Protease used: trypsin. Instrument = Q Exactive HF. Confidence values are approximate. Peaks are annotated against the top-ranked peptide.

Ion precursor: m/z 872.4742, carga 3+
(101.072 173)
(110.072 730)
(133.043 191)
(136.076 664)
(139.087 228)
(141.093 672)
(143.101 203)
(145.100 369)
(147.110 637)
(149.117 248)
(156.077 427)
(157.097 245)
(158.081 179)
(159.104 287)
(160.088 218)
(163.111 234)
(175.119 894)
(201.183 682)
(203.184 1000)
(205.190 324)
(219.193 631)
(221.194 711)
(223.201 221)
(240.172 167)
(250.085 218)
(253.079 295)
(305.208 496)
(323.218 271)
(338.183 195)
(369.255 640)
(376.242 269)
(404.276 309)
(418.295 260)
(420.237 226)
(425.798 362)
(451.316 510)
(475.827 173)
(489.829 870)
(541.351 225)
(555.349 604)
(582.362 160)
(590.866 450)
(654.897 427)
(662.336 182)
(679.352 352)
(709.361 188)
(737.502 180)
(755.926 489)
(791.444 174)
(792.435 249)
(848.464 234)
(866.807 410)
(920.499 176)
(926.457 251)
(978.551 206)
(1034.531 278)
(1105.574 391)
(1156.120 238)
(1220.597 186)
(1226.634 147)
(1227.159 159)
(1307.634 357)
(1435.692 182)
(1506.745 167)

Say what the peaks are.
  175.119 y1 +R
  338.183 y2 +Y
  679.352 y5 +NNL
  792.435 y6 +I
  920.499 y7 +Q
  1034.531 y8 +N
  1105.574 y9 +A
  1220.597 y10 +D
  1307.634 y11 +S
  1435.692 y12 +Q
  1506.745 y13 +A
  737.502 b1 +[iTRAQ8plex]-K[iTRAQ8plex]
  369.255 b1²⁺
  425.798 b2²⁺ +L
  489.829 b3²⁺ +Q
  555.349 b4²⁺ +M
  590.866 b5²⁺ +A
  654.897 b6²⁺ +Q
  755.926 b8²⁺ +SD
  791.444 b9²⁺ +A
  848.464 b10²⁺ +N
  662.336 y5-NH3
  582.362 b5-NH3²⁺
  866.807 precursor-NH3³⁺
  101.072 immonium Q
  136.076 immonium Y

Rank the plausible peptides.
[iTRAQ8plex]-K[iTRAQ8plex]LQMAQSDANQINNLYR, 99%

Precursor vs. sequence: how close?
The computed m/z is 872.4776; the error is therefore -3.9 ppm.

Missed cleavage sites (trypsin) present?
1 (after K1).

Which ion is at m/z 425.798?
mz=425.798; ion=b2²⁺; description=the first 2 residues (KL), charge 2+